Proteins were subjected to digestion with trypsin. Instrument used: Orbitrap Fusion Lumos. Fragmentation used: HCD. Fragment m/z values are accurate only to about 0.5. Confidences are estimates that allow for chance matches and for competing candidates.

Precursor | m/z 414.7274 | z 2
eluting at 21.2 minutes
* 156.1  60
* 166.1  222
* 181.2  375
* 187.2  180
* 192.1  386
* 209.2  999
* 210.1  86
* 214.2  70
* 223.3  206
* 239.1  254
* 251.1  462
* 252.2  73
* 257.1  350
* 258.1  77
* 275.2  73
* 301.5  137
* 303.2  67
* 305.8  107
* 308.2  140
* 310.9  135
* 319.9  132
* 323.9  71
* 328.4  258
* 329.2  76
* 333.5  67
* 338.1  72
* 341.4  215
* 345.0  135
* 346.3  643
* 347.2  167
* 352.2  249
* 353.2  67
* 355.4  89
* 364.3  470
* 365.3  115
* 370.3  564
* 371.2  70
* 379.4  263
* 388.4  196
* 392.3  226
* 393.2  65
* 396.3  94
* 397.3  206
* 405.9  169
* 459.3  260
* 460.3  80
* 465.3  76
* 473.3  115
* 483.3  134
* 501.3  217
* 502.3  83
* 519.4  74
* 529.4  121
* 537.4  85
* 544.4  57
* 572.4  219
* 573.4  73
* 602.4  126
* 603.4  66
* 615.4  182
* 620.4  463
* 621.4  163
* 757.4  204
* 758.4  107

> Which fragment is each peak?
257.1 -> y2, 370.3 -> y3, 483.3 -> y4, 620.4 -> y5, 310.9 -> y5^2+, 757.4 -> y6, 379.4 -> y6^2+, 209.2 -> b2, 346.3 -> b3, 459.3 -> b4, 572.4 -> b5, 239.1 -> y2-18, 352.2 -> y3-18, 465.3 -> y4-18, 602.4 -> y5-18, 181.2 -> a2, 544.4 -> a5, 405.9 -> p-18^2+, 371.2 -> y3 isotope, 460.3 -> b4 isotope, 573.4 -> b5 isotope, 603.4 -> y5-18 isotope, 621.4 -> y5 isotope, 758.4 -> y6 isotope

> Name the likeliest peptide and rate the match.
1. AHHILHT (0.99)